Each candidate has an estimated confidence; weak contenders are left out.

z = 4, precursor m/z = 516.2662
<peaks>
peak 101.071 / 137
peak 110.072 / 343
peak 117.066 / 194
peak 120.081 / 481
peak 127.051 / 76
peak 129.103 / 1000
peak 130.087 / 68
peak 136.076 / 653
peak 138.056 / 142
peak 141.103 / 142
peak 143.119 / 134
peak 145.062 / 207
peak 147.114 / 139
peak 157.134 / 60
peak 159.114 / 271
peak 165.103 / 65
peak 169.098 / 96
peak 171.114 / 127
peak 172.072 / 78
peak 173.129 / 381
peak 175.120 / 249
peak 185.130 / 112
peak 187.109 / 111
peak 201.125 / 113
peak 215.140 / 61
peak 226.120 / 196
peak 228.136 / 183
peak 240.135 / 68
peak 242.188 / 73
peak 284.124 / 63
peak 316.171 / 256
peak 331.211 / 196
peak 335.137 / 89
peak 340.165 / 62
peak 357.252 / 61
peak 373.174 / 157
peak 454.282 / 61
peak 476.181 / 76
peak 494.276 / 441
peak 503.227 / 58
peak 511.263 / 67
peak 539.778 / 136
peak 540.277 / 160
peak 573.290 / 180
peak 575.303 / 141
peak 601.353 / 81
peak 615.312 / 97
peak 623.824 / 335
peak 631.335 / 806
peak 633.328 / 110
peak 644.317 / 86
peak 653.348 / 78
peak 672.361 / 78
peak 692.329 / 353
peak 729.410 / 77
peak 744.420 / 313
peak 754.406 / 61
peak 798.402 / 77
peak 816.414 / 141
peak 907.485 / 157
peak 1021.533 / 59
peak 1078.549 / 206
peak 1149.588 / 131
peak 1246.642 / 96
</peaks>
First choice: GSVSLKEDPAGNYIHYGVR - 99%
PTMs: none; Elemental formula: C91H140N26O29; Calculated monoisotopic mass: 2061.0280 Da; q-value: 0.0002; Precursor neutral mass: 2061.036 Da
Fragment ions: immonium H = 110.07, a2 = 117.07, b2-H2O = 127.05, immonium Y = 136.08, int PA-CO = 141.10, b2 = 145.06, int SV-CO = 159.11, int PA = 169.10, int GN = 172.07, int SL-CO = 173.13, y1 = 175.12, int SV = 187.11, int SL = 201.13, b3-H2O = 226.12, int LK = 242.19, int DPA = 284.12, y5++ = 316.17, y3 = 331.21, int GNY = 335.14, int PAGN = 340.17, int KED = 373.17, y4 = 494.28, int PAGNY = 503.23, y8++ = 511.26, y9++ = 539.78, y14+++ = 540.28, y10++ = 575.30, y11-NH3++ = 615.31, y11++ = 623.82, y5 = 631.34, y6 = 744.42, b8-H2O = 798.40, b8 = 816.41, y7 = 907.49, y8 = 1021.53, y9 = 1078.55, y10 = 1149.59, y11 = 1246.64

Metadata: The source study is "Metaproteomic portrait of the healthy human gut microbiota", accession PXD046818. Digestion protease: trypsin. Mass spectrometer: orbitrap. Fragmentation method: HCD.